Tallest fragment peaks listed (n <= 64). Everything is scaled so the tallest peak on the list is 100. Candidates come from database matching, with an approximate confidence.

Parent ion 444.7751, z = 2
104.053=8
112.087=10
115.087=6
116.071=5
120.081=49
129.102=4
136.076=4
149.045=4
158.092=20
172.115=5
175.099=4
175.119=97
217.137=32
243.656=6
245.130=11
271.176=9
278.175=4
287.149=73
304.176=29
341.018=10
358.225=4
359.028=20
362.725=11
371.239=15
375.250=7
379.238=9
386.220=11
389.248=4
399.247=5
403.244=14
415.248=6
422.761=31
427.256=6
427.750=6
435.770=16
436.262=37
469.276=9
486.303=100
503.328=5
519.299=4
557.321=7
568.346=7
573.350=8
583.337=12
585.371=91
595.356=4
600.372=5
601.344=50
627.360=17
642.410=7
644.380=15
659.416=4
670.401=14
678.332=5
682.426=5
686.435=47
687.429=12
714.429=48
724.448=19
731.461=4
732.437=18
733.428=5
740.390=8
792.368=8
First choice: FRVPTLR (prob. 0.99)
Modifications: none | Molecular formula: C41H69N13O9 | Monoisotopic mass: 887.5341 Da | Precursor error: +1.7 ppm | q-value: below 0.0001 | Protein match: Cytochrome-c peroxidase (Amuc_1091, B2UR32) | Protein positions: 387-393 | Organism: Akkermansia muciniphila | Measured neutral mass: 887.536 Da | Residues whose order the peaks leave open: none
Assigned peaks:
  112.087 R-NH3 immonium
  120.081 F immonium
  158.092 y1-NH3
  175.119 y1
  243.656 y4++
  271.176 y2-NH3
  287.149 b2-NH3
  304.176 b2
  362.725 y6-NH3++
  371.239 y6++
  375.250 a3
  386.220 b3-NH3
  389.248 y3
  403.244 b3
  435.770 precursor-H2O++
  436.262 precursor-NH3++
  469.276 y4-NH3
  486.303 y4
  568.346 y5-NH3
  573.350 a5
  583.337 b5-H2O
  585.371 y5
  601.344 b5
  686.435 a6
  714.429 b6
  724.448 y6-NH3

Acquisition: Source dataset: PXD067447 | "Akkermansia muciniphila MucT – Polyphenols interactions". Sample: Akkermansia muciniphila ATCC BAA-835. Experimental condition: strain: MucT (ATCC BAA-835); material: cells; medium: basal medium; treatment: vehicle control; time: 12 h. Digestion protease: trypsin. The instrument was Orbitrap Exploris 480, and the fragmentation method was HCD.